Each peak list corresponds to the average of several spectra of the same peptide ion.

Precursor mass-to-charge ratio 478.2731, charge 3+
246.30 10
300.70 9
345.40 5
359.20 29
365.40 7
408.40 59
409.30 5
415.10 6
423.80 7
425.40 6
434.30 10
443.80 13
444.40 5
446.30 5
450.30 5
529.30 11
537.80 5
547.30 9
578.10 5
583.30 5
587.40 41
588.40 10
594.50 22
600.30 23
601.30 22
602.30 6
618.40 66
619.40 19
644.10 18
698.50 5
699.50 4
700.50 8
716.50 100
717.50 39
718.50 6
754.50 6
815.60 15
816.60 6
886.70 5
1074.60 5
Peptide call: LFNATAVEDLIVK
How sure: confident
Formula: C66H109N15O20
Explained intensity: 71%
Backbone bonds with an ion: 8 of 12
Protein: Thiamine thiazole synthase (thi2, P40998)
Protein positions: 175-187
Residues whose order the peaks leave open: L1-A4, D9-L10
Assigned peaks:
716.50 → y6
618.40 → b6
408.40 → y7^2
587.40 → y5
600.30 → b6-H2O
594.50 → b11^2
619.40 → b6 13C
644.10 → b12^2
815.60 → y7
443.80 → y8^2
588.40 → y5 13C
246.30 → y2
300.70 → b6-H2O^2
547.30 → b5
700.50 → b7-NH3
423.80 → b8^2
816.60 → y7 13C
446.30 → b4
886.70 → y8
1074.60 → b10
537.80 → b10^2
698.50 → y6-H2O

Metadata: In terms of species, the sample is from Schizosaccharomyces pombe. Fragment ions were generated by CID. The fragment scans are low resolution (about ±0.5 m/z).